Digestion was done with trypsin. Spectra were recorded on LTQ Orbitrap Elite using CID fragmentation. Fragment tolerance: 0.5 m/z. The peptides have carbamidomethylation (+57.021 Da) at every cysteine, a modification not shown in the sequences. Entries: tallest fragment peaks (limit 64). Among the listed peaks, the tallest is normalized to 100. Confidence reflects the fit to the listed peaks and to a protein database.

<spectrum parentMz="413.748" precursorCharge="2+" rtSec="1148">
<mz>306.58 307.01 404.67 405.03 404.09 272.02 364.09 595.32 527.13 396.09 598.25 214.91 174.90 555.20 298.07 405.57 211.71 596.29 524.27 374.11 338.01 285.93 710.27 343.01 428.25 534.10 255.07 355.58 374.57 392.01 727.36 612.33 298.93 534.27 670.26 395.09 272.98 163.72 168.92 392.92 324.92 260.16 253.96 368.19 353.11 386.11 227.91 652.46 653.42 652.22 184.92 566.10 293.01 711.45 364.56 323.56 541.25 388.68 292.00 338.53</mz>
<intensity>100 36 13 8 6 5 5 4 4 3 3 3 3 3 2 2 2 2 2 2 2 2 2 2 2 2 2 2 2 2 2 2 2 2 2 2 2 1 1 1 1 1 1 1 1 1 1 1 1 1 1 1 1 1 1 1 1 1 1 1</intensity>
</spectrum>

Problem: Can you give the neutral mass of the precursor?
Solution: 825.481 Da = 2 × (m/z − 1.00728).

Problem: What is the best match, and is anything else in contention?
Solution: VDALRPR (98%)

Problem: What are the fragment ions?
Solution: 174.90 is y1, 214.91 is b2, 272.02 is y2, 285.93 is b3, 306.58 is y5²⁺, 364.09 is y6²⁺, 404.67 is precursor-H2O²⁺, 524.27 is y4-NH3, 527.13 is a5, 555.20 is b5, 595.32 is y5-NH3

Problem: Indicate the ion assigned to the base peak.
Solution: The ion at m/z 306.58 is y5²⁺, corresponding to the last 5 residues (ALRPR), charge 2+.

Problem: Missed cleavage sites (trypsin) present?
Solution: Missed sites: 0.